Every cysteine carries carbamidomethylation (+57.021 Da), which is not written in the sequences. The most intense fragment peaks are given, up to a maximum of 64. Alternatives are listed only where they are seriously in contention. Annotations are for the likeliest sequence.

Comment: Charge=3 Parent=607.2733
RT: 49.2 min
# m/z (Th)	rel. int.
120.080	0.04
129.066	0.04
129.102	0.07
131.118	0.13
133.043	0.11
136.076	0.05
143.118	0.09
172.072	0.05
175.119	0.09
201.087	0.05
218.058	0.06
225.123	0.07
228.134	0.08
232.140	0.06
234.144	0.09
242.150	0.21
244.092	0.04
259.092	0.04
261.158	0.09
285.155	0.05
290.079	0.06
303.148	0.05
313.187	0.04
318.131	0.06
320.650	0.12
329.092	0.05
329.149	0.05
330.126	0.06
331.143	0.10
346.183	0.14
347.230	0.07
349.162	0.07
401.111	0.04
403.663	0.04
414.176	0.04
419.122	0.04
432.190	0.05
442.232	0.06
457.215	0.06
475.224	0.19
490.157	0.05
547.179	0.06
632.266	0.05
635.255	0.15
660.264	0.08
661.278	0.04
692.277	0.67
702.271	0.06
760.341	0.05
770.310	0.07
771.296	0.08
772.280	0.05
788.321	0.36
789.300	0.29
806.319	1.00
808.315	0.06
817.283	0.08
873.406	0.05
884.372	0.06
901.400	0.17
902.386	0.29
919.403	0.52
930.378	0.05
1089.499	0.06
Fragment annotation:
806.319	y7
692.277	y6
919.403	y8
788.321	b7
789.300	y7-NH3
242.150	b2
475.224	y4
901.400	b8
635.255	y5
346.183	y3
133.043	immonium C(cam)
331.143	internal-CGI
175.119	y1
228.134	internal-LN
771.296	b7-NH3
225.123	b2-NH3
770.310	b7-H2O
442.232	b4
218.058	internal-CG
1089.499	y10
232.140	y2
884.372	b8-NH3
457.215	y4-H2O
318.131	y5 2+
330.126	internal-AEE
290.079	internal-EC
285.155	internal-LNG
201.087	internal-AE
873.406	a8
172.072	internal-NG
490.157	internal-AEEC
259.092	internal-EE
313.187	b3
401.111	internal-EEC-H2O
403.663	y7 2+
419.122	internal-EEC
244.092	internal-EN
Ranked matches:
1) LQAEECGILNGCENGR	0.99
Error: -0.4 ppm
Share of listed intensity explained: 73%
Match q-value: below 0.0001
Observed mass: 1818.798 Da
Termini: one end was not made by the enzyme

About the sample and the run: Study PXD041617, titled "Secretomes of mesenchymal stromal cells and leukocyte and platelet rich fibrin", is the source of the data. Source organism: Homo sapiens. Recorded for this sample: material: L-PRF conditioned medium; extract: conditioned medium, 3 kDa ultrafiltration. Proteins were subjected to digestion with trypsin. The peptide ions were fragmented by HCD; the mass spectrometer was LTQ Orbitrap Elite.